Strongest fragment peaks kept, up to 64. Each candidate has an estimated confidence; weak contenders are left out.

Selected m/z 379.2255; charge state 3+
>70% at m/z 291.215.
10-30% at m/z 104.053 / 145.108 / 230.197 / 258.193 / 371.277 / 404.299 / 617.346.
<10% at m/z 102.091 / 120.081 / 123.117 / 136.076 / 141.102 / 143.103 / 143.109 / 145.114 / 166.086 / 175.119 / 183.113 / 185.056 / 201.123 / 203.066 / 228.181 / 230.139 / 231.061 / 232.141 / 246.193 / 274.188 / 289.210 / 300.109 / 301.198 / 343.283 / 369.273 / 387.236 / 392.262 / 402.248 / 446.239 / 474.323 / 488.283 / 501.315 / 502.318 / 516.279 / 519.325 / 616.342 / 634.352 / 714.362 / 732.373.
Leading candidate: (itraq4)-LLMDDLK(itraq4)
Confidence: high, 99%
Formula: C45[13C]6H90N10[15N]2O14S | Monoisotopic mass: 1134.6562 Da | Error: -1.4 ppm | Explained intensity: 78% | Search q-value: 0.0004 | Protein match: Long-chain-fatty-acid--CoA ligase 1 (Acsl1, P41216) | Taxon: Mus musculus | Observed mass: 1134.655 Da
Assignments: 291.22 [y1] | 404.30 [y2] | 519.33 [y3] | 634.35 [y4] | 258.19 [b1] | 371.28 [b2] | 502.32 [b3] | 617.35 [b4] | 732.37 [b5] | 274.19 [y1-NH3] | 501.32 [y3-H2O] | 616.34 [y4-H2O] | 714.36 [b5-H2O] | 230.20 [a1] | 343.28 [a2] | 474.32 [a3] | 203.07 [internal DD-CO] | 231.06 [internal DD] | 104.05 [imm. M] | 145.11 [tag ion]

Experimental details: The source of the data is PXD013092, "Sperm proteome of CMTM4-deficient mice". The sample was taken from Mus musculus. Sample conditions: material: sperm; itraq mix: Cmtm4 knockout and wild type. Protein cleavage by trypsin. Instrument | Q Exactive.